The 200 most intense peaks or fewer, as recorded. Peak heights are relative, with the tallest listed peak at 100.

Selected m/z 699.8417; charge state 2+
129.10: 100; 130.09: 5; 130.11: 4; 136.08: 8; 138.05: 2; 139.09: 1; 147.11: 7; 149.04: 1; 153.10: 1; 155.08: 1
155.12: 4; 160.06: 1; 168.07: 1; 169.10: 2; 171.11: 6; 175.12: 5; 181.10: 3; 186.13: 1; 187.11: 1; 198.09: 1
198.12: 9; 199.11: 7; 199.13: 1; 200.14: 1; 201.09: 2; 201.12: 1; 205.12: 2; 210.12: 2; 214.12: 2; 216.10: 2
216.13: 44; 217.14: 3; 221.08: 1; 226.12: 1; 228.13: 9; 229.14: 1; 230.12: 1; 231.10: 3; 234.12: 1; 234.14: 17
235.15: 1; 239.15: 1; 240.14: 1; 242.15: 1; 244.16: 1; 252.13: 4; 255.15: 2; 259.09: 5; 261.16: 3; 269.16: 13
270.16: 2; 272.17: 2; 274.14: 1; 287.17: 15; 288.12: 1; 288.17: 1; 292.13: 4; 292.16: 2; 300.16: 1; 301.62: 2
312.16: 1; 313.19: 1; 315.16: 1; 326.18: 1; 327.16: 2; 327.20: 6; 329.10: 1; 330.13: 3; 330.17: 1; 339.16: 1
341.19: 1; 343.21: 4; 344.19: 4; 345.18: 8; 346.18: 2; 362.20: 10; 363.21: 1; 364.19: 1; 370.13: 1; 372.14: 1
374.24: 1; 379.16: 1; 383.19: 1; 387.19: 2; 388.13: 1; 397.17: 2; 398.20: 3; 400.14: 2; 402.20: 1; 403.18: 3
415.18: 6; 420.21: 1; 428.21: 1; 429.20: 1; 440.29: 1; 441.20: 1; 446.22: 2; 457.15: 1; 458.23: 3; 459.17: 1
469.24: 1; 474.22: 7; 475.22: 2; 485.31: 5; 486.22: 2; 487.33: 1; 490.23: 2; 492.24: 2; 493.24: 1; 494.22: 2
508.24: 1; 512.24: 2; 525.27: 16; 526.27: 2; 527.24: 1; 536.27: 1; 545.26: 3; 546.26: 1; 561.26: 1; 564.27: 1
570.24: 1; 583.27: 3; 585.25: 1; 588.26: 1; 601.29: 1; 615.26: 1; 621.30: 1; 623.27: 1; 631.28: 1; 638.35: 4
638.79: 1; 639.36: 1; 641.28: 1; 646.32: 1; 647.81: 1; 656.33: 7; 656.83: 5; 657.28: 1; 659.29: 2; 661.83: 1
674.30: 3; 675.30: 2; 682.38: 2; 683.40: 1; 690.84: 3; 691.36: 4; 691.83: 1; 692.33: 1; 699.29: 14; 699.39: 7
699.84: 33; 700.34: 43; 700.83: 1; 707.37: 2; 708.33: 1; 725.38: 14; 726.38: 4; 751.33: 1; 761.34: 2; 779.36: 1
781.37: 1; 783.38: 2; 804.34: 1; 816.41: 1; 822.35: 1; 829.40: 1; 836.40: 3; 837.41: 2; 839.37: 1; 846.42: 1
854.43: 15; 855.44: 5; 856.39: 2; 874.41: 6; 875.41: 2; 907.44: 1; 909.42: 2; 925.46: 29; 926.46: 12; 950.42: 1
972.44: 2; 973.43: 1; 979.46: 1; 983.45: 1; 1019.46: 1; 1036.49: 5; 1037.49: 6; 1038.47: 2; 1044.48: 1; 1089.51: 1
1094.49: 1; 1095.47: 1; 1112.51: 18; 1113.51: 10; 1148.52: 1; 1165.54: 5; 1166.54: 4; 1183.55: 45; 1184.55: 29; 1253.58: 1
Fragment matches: no assignments
Best candidate: unassigned

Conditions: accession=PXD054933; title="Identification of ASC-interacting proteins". Origin (species): Mus musculus. Sample details: material: bone marrow-derived macrophages; genotype: Asc knockout; treatment: LPS plus ATP; dose: LPS 500 ng/mL, ATP 5 mM; extract: anti-ASC immunoprecipitation. The enzyme used for digestion was trypsin. MS2 spectra: HCD, acquired on Q Exactive HF.